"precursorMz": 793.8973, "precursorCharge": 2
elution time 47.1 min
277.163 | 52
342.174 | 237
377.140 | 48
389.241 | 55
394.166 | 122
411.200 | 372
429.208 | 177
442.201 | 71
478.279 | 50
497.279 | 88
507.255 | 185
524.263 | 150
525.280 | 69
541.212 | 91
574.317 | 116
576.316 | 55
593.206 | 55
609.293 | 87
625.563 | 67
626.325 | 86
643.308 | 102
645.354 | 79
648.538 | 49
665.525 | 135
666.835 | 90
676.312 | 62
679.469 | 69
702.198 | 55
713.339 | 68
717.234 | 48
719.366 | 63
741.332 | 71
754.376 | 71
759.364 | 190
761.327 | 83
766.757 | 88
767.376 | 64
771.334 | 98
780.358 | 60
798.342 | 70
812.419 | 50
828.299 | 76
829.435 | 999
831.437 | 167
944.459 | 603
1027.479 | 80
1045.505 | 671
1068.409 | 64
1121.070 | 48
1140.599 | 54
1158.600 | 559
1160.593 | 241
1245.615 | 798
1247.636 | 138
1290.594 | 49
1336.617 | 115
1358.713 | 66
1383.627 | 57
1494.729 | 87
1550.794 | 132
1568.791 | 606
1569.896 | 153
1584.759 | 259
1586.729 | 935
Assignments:
y3 +IEK: 389.24
y5 +AN: 574.32
y6 +A: 645.35
y8 +PS: 829.44
y9 +D: 944.46
y10 +T: 1045.51
y11 +L: 1158.60
y12 +S: 1245.62
y13 +L: 1358.71
b3 +(cam)-GNL: 342.17
b4 +S: 429.21
y8-NH3: 812.42
y11-H2O: 1140.60
b4-H2O: 411.20
b6-NH3: 626.33
b7-NH3: 741.33
Matches: {"(cam)-GNLSLTDPSAANIEK": "70%"}
Observed mass: 1585.780 Da

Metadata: For digestion, trypsin was used. The spectra were recorded on timsTOF Pro.